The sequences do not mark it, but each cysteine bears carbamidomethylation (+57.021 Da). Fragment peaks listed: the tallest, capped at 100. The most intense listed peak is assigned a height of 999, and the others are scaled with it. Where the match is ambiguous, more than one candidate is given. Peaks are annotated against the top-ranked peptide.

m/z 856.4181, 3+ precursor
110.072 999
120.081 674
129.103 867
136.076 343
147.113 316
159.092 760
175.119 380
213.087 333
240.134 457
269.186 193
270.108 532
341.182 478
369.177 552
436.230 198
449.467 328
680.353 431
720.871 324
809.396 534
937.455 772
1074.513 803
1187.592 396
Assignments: 175.12 (y1) | 436.23 (y4) | 680.35 (y6) | 809.40 (y7) | 937.46 (y8) | 1074.51 (y9) | 1187.59 (y10) | 720.87 (y13²⁺) | 240.13 (b2) | 213.09 (internal PD) | 270.11 (internal PDG) | 341.18 (internal KPD) | 369.18 (internal PDGV) | 110.07 (imm H) | 120.08 (imm F)
Leading candidate: [Gln->pyro-Glu]-QKPDGVFQEDGPVIHQEMIGGFR 0.90
Mods: cyclisation to pyroglutamate on the N-terminus; Formula: C114H171N31O35S; Calculated mass: 2566.2275 Da; Precursor error: +2.0 ppm; Share of listed intensity explained: 74%; From protein: Complement C3 (C3, A0A9L0RG95); Location: 1185-1207; Species: Equus caballus; Neutral mass: 2566.232 Da; Residues the ladder does not order: Q1-K2, P3-D10, G11-V13, M18-I19, G20-F22

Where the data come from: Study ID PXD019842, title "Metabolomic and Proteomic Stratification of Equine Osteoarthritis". Species sampled: Equus caballus. Proteins were cut into peptides with trypsin. The instrument in this experiment was Q Exactive.